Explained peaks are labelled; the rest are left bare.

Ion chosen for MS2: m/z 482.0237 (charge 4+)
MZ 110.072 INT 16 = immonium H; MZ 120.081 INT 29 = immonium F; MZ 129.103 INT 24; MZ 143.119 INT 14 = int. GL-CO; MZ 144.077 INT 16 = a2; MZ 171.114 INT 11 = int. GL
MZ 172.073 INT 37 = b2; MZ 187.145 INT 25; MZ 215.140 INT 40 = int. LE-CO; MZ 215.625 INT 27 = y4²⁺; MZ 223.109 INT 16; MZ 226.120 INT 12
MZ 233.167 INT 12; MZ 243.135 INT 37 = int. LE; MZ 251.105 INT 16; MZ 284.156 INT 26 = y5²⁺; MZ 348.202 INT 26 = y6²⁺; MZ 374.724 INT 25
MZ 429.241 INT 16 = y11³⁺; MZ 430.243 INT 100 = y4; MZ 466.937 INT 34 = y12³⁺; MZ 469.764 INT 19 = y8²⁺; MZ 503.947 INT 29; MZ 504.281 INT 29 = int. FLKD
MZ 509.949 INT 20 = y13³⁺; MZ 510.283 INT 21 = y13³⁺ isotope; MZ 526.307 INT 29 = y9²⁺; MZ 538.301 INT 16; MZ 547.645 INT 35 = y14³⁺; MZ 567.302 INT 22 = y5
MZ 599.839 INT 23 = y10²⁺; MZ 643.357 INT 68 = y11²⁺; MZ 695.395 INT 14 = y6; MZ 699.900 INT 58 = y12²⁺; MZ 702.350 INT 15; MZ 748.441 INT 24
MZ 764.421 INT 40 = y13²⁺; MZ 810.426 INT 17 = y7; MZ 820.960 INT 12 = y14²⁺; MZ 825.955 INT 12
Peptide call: NGLLELSFLKDKHPSAR
P(correct): 99%
Formula: C86H141N25O25
Theoretical neutral mass: 1924.0530 Da
Precursor mass error: +6.6 ppm
Bonds covered: 12 of 16
Protein's organism: Acididesulfobacillus acetoxydans
Neutral mass: 1924.066 Da
Stretches of unproven order: N1-G2, P14-R17

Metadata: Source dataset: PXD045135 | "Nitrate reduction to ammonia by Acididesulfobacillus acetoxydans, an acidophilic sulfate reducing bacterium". This one is from Acididesulfobacillus acetoxydans. Conditions of this sample: strain: DSM 29876; material: cells; medium: anoxic basal medium with glycerol and yeast extract; time: mid-exponential phase; treatment: nitrate as electron acceptor (20 mM nitrate). The protease used was trypsin. Fragment spectra were generated by HCD and measured on Orbitrap Exploris 480.